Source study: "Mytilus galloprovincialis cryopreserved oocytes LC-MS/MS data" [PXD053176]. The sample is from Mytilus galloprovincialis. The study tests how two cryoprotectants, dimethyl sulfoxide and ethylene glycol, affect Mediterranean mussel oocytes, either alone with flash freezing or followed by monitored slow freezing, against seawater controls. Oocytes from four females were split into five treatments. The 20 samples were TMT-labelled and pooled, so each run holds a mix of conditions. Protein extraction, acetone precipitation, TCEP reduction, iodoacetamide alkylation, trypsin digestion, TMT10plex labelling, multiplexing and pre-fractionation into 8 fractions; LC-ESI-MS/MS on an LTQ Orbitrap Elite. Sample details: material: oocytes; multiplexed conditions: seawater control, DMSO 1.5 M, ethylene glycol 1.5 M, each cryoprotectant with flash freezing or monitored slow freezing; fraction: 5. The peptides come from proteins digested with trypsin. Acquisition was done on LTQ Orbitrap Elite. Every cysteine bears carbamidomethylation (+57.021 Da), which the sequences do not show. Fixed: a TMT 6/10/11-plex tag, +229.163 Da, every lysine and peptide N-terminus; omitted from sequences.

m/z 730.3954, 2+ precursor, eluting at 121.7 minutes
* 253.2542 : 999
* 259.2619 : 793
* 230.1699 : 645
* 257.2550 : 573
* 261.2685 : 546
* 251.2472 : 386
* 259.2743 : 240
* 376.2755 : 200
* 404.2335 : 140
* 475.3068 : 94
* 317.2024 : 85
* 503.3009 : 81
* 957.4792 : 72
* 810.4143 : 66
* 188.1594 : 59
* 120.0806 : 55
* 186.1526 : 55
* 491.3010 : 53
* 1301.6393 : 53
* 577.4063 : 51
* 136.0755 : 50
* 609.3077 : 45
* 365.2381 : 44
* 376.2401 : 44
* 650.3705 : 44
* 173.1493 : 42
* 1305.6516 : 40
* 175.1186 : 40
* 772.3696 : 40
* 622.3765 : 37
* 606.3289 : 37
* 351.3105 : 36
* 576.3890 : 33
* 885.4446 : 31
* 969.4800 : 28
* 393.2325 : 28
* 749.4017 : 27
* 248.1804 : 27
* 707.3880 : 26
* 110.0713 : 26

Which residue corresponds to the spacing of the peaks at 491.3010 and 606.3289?
The distance between the peaks is 115.0279, which fits the residue mass of aspartate (D), 115.0269.

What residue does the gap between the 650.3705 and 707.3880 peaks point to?
A gap of 57.0175 fits glycine (G), residue mass 57.0215.

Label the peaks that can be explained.
- 120.08: imm(F)
- 230.17: cleaved tag
- 317.20: b1
- 376.24: a2
- 376.28: y1
- 404.23: b2
- 475.31: a3
- 491.30: y2
- 503.30: b3
- 606.33: y3
- 622.38: a4
- 650.37: b4
- 707.39: b5
- 810.41: y5
- 957.48: y6
- 969.48: b7

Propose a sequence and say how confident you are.
SSVFGFDDK
Posterior probability: 99%

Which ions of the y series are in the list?
y1, y2, y3, y5 and y6.